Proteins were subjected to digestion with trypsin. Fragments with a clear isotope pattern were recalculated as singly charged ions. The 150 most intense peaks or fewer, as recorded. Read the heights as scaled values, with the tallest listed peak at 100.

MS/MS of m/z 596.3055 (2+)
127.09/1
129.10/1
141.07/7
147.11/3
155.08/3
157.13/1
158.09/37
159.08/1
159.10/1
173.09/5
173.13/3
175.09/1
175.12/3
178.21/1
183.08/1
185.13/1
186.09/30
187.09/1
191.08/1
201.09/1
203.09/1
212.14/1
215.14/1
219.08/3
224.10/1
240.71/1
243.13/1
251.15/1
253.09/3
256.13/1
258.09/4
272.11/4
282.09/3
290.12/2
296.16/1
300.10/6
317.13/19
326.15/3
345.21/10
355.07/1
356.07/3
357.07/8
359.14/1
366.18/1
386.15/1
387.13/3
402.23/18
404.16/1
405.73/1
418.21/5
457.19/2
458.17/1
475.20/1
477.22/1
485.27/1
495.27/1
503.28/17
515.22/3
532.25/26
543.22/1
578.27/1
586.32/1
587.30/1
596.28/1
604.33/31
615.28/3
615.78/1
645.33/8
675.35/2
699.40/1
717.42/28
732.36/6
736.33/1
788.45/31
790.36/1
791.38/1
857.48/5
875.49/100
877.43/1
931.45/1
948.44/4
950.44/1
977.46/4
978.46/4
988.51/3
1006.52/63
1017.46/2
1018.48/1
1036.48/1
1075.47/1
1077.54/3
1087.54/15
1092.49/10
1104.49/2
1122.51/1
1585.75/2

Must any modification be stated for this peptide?
None to report.

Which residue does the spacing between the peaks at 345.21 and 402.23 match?
Peak-to-peak difference 57.02; matches glycine (G), residue mass 57.02.

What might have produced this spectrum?
  NAMSAITTGPTK (secure)

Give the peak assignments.
147.11 y1
345.21 y3
402.23 y4
503.28 y5
604.33 y6
717.42 y7
788.45 y8
875.49 y9
1006.52 y10
186.09 b2
317.13 b3
404.16 b4
475.20 b5
129.10 y1-H2O
485.27 y5-H2O
586.32 y6-H2O
699.40 y7-H2O
857.48 y9-H2O
988.51 y10-H2O
300.10 b3-NH3
386.15 b4-H2O
387.13 b4-NH3
457.19 b5-H2O
458.17 b5-NH3
158.09 a2
587.30 precursor-H2O++
127.09 internal GP-CO
141.07 internal SA-H2O
155.08 internal GP
157.13 internal AI-CO
159.08 internal SA
175.09 internal AM-CO
185.13 internal AI
191.08 internal MS-CO
203.09 internal AM
215.14 internal IT
219.08 internal MS
256.13 internal TGP
272.11 internal AMS-H2O
290.12 internal AMS
159.10 a2 13C
187.09 b2 13C

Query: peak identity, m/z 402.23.
m/z 402.23 is due to y4, that is, the last 4 residues (GPTK), charge 1+.

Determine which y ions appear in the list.
y1, y3, y4, y5, y6, y7, y8, y9 and y10.

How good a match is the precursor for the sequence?
That is an error of -0.1 ppm, since the calculated m/z is 596.3055.